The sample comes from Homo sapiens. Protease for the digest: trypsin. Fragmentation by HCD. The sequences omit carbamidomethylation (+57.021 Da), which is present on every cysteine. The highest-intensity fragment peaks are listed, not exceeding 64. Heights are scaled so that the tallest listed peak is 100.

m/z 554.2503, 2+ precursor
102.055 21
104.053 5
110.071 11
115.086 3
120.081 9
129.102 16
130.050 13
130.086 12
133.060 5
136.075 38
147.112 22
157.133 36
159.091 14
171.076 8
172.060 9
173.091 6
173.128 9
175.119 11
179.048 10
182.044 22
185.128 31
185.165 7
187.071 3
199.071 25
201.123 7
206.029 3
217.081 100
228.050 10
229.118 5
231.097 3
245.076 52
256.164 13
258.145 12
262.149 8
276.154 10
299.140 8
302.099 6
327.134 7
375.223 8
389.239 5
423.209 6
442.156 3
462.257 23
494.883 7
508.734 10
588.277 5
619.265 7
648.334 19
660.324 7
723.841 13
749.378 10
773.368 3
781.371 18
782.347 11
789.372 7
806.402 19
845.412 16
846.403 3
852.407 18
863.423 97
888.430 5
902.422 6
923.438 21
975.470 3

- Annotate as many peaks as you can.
  - y1 +K, 147.112
- y2 +E, 276.154
- y3 +V, 375.223
- y4 +S, 462.257
- y5 +W, 648.334
- y6 +T, 749.378
- y7 +G, 806.402
- y8 +G, 863.423
- b2 +N(deam)E, 245.076
- b3 +G, 302.099
- y1-H2O, 129.102
- y1-NH3, 130.086
- y2-H2O, 258.145
- y7-NH3, 789.372
- y8-H2O, 845.412
- y8-NH3, 846.403
- y8-H2O++, 423.209
- b2-NH3, 228.050
- b5-H2O, 442.156
- a2, 217.081
- int EG, 187.071
- int VE-CO, 201.123
- int VE, 229.118
- immonium E, 102.055
- immonium W, 159.091

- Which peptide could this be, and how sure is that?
  N(deam)EGGTWSVEK
Assignment confidence: 99%

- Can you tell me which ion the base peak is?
  m/z 217.081 is labelled a2, which refers to the first 2 residues (NE), charge 1+, minus CO.

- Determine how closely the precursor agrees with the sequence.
  Referenced to the computed m/z of 554.2513, the error is -1.8 ppm.

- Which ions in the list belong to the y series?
  y1, y2, y3, y4, y5, y6, y7 and y8.

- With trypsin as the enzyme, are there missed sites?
  There are none.